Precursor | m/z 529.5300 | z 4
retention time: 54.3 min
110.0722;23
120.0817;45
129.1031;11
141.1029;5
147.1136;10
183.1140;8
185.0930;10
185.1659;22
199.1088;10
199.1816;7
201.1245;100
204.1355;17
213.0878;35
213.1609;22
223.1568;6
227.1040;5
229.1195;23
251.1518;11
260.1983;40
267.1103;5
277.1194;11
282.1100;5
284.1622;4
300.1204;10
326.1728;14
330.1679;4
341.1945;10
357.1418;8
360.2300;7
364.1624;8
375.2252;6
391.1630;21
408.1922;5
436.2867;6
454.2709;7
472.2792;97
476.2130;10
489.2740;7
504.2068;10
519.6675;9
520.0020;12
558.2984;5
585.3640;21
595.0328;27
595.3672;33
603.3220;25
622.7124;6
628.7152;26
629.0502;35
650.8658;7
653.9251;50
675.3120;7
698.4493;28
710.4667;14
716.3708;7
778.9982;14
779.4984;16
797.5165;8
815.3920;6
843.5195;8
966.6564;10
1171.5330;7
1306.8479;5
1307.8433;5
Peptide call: IVFENPDPSDGFVLIPDLK - 99%
Modified residues: none | Molecular formula: C99H151N21O30 | Calculated monoisotopic mass: 2114.0936 Da | Source protein: m7GpppX diphosphatase (DCPS, Q96C86) | Protein's organism: Homo sapiens | Order not fixed by the main ion series: I1-V2, P6-D7, P8-G11
Peak assignments:
110.0722;23 [unassigned]
120.0817;45 [Imm-F]
129.1031;11 [y1-H2O]
141.1029;5 [unassigned]
147.1136;10 [y1]
183.1140;8 [unassigned]
185.0930;10 [unassigned]
185.1659;22 [a2]
199.1088;10 [unassigned]
199.1816;7 [unassigned]
201.1245;100 [unassigned]
204.1355;17 [unassigned]
213.0878;35 [unassigned]
213.1609;22 [b2]
223.1568;6 [unassigned]
227.1040;5 [unassigned]
229.1195;23 [unassigned]
251.1518;11 [unassigned]
260.1983;40 [y2]
267.1103;5 [unassigned]
277.1194;11 [unassigned]
282.1100;5 [internal-DPS-H2O]
284.1622;4 [unassigned]
300.1204;10 [internal-DPS]
326.1728;14 [internal-IPD]
330.1679;4 [unassigned]
341.1945;10 [unassigned]
357.1418;8 [internal-PSDG]
360.2300;7 [b3]
364.1624;8 [unassigned]
375.2252;6 [y3]
391.1630;21 [internal-FEN]
408.1922;5 [unassigned]
436.2867;6 [unassigned]
454.2709;7 [y4-H2O]
472.2792;97 [y4]
476.2130;10 [unassigned]
489.2740;7 [b4]
504.2068;10 [unassigned]
519.6675;9 [unassigned]
520.0020;12 [unassigned]
558.2984;5 [unassigned]
585.3640;21 [y5]
595.0328;27 [unassigned]
595.3672;33 [unassigned]
603.3220;25 [b5]
622.7124;6 [unassigned]
628.7152;26 [unassigned]
629.0502;35 [unassigned]
650.8658;7 [y12²⁺]
653.9251;50 [unassigned]
675.3120;7 [unassigned]
698.4493;28 [y6]
710.4667;14 [unassigned]
716.3708;7 [unassigned]
778.9982;14 [unassigned]
779.4984;16 [unassigned]
797.5165;8 [y7]
815.3920;6 [b7]
843.5195;8 [unassigned]
966.6564;10 [unassigned]
1171.5330;7 [b11]
1306.8479;5 [unassigned]
1307.8433;5 [unassigned]

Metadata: Sample species: Homo sapiens. Proteins were subjected to digestion with trypsin. The fragments were produced by HCD.